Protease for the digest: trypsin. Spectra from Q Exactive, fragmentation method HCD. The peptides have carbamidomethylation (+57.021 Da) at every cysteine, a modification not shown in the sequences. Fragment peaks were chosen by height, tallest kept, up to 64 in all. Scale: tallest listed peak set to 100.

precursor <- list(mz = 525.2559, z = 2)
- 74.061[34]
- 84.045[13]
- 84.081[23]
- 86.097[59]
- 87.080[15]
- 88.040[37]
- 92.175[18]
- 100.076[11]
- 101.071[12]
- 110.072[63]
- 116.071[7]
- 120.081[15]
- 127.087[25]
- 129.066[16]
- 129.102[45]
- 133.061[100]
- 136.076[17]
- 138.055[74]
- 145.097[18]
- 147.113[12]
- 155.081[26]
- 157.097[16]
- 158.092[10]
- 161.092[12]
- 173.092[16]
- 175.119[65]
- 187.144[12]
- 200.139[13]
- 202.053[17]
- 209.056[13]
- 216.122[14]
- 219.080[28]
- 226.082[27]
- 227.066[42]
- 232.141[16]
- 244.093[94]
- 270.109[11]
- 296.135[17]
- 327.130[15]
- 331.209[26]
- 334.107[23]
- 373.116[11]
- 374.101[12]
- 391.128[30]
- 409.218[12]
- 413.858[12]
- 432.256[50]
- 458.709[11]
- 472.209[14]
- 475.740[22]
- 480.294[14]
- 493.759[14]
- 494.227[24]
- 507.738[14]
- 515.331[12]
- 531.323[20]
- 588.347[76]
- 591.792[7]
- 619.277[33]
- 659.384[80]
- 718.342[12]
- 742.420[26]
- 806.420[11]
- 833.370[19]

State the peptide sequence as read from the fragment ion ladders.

Precursor m/z = 525.2559, charge = 2+, neutral mass = 1048.497 Da.

y ions read from the C-terminal end; the starting point is water plus a proton (19.018):
y1 175.119: +156.101 = R
y ion 331.209: +156.090 = a mass that would fit R, or G + V
y ion 432.256: +101.047 = T
y ion 531.323: +99.067 = V
y ion 588.347: +57.024 = G
y ion 659.384: +71.037 = A
y ion 806.420: +147.036 = M(+15.99)
What is left from the last y ion to MH+: 243.08 = a mass that would fit D + Q, or E + N, or G + W

b ladder, read from the N-terminal end, beginning with a proton (1.007):
b2 244.093: +243.086 = a mass that would fit D + Q, or E + N, or G + W
b3 391.128: +147.035 = M(+15.99)

Partial sequence: [gap 243.086]M[+15.9949]AGVT[gap 156.090]R.

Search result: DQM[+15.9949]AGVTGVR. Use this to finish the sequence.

243.086 = DQ (calculated 243.086)
156.090 = GV (calculated 156.090)
Calculated mass 1048.497 Da; observed 1048.497 Da.

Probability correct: 99%
Marked peaks:
74.061  immonium T
84.045  immonium Q-NH3
88.040  a1
101.071  immonium Q
158.092  y1-NH3
175.119  y1
226.082  b2-H2O
227.066  b2-NH3
244.093  b2
327.130  b3-CH4SO
331.209  y3
373.116  b3-H2O
374.101  b3-NH3
391.128  b3
432.256  y4
531.323  y5
588.347  y6
659.384  y7
742.420  y8-CH4SO
806.420  y8
Probable co-eluting peptide: AM[+15.9949]DVFCHR (2+), giving b2 219.080, b3 334.107, y3 472.209, y4 619.277, y5 718.342, y6 833.370